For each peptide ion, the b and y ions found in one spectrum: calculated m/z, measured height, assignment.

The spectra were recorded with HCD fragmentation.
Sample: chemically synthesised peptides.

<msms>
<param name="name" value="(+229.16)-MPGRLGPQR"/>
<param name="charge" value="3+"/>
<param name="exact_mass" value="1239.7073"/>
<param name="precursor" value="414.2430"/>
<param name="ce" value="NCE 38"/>
<productMz>175.119 200.619 229.130 303.178 336.197 361.211 363.722 392.233 392.739 400.230 421.249 440.759 457.252 458.263 469.776 515.285 533.805 570.336 880.511</productMz>
<rel_int>95.0 13.0 6.0 10.0 43.0 93.0 3.0 5.0 7.0 37.0 100.0 67.0 86.0 18.0 8.0 19.0 23.0 46.0 3.0</rel_int>
<assignment>"y1+" "y3++" "y4++" "y2+" "b4++" "b1+" "y6++" "y7++" "b5++" "y3+" "b6++" "y8++" "y4+" "b2+" "b7++" "b3+" "b8++" "y5+" "y8+"</assignment>
</msms>

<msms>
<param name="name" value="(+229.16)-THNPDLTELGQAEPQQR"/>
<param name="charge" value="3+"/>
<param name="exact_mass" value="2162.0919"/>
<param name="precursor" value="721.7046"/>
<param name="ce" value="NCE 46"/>
<productMz>175.119 234.642 264.648 291.664 303.178 331.218 340.190 397.703 431.236 454.245 468.277 504.769 528.289 569.291 582.320 657.331 679.372 728.369 794.399 856.427 907.484 913.449 1008.531 1026.533 1137.574 1155.575 1256.623</productMz>
<rel_int>28.0 19.0 2.0 85.0 8.0 35.0 14.0 100.0 6.0 7.0 84.0 2.0 71.0 1.0 75.0 8.0 2.0 15.0 27.0 4.0 4.0 23.0 1.0 8.0 2.0 3.0 1.0</rel_int>
<assignment>"y1+" "b2++" "y4++" "b3++" "y2+" "b1+" "b4++" "b5++" "y3+" "b6++" "b2+" "b7++" "y4+" "b8++" "b3+" "y5+" "b4+" "y6+" "b5+" "y7+" "b6+" "y8+" "b7+" "y9+" "b8+" "y10+" "y11+"</assignment>
</msms>

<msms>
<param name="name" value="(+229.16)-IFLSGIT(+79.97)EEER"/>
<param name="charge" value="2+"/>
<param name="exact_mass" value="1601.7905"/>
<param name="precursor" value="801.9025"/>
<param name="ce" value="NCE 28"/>
<productMz>175.119 304.162 343.254 433.204 490.323 562.247 603.407 690.439 747.460 860.544 1299.644</productMz>
<rel_int>69.0 60.0 100.0 27.0 30.0 58.0 34.0 20.0 13.0 20.0 11.0</rel_int>
<assignment>"y1+" "y2+" "b1+" "y3+" "b2+" "y4+" "b3+" "b4+" "b5+" "b6+" "b9+"</assignment>
</msms>

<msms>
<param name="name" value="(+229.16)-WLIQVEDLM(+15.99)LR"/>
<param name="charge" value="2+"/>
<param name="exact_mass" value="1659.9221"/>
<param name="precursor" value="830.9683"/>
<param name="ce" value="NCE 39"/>
<productMz>175.119 288.203 416.250 529.334 548.323 642.418 663.349 770.476 869.545 891.460 998.587 1113.614 1226.698</productMz>
<rel_int>50.0 16.7 100.0 86.1 19.4 55.6 2.8 47.2 16.7 2.8 8.3 33.3 5.6</rel_int>
<assignment>"y1+" "y2+" "b1+" "b2+" "y4+" "b3+" "y5+" "b4+" "b5+" "y7+" "b6+" "b7+" "b8+"</assignment>
</msms>

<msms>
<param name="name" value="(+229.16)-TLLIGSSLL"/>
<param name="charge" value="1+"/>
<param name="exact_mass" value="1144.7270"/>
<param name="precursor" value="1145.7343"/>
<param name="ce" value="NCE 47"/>
<productMz>331.218 444.302 557.386 670.470 727.492</productMz>
<rel_int>100.0 48.0 13.0 1.0 1.0</rel_int>
<assignment>"b1+" "b2+" "b3+" "b4+" "b5+"</assignment>
</msms>

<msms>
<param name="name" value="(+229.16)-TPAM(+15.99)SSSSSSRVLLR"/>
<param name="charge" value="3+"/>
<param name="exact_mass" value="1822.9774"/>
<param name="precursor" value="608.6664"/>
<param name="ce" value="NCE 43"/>
<productMz>175.119 201.147 288.203 328.732 331.218 372.248 401.287 415.764 459.280 499.308 500.355 502.796 546.312 589.828 646.343 747.391 825.440 1091.617 1178.649</productMz>
<rel_int>100.0 3.0 8.0 4.0 76.0 7.0 14.0 8.0 12.0 56.0 11.0 12.0 30.0 17.0 5.0 4.0 2.0 2.0 2.0</rel_int>
<assignment>"y1+" "y3++" "y2+" "y5++" "b1+" "y6++" "y3+" "y7++" "y8++" "b3+" "y4+" "y9++" "y10++" "y11++" "b4+" "y14++" "b14++" "y10+" "y11+"</assignment>
</msms>

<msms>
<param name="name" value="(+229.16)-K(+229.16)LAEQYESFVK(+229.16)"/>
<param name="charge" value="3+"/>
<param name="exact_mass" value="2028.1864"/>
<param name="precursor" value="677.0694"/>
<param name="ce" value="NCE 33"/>
<productMz>294.218 350.760 376.276 386.278 450.800 475.344 514.829 587.428 596.361 622.413 660.882 700.512 704.398 709.445 771.549 777.932 827.466 838.487 1001.551 1028.651 1129.609 1191.714 1258.652 1320.756 1329.689</productMz>
<rel_int>8.0 10.0 54.0 23.0 47.0 43.0 81.0 6.0 56.0 28.0 100.0 3.0 50.0 61.0 3.0 14.0 11.0 29.0 13.0 5.0 5.0 1.0 3.0 1.0 2.0</rel_int>
<assignment>"b1++" "b2++" "y1+" "b3++" "b4++" "y2+" "b5++" "b1+" "b6++" "y3+" "b7++" "b2+" "b8++" "y4+" "b3+" "b9++" "b10++" "y5+" "y6+" "b5+" "y7+" "b6+" "y8+" "b7+" "y9+"</assignment>
</msms>

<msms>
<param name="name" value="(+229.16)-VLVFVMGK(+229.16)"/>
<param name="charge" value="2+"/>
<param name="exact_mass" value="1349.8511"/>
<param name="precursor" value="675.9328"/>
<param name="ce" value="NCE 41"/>
<productMz>329.239 376.276 433.297 442.323 541.391 564.338 663.406 688.460 787.528 810.474 909.543 918.568 975.590 1022.627</productMz>
<rel_int>100.0 19.0 43.0 94.0 65.0 50.0 27.0 46.0 20.0 33.0 14.0 5.0 1.0 13.0</rel_int>
<assignment>"b1+" "y1+" "y2+" "b2+" "b3+" "y3+" "y4+" "b4+" "b5+" "y5+" "y6+" "b6+" "b7+" "y7+"</assignment>
</msms>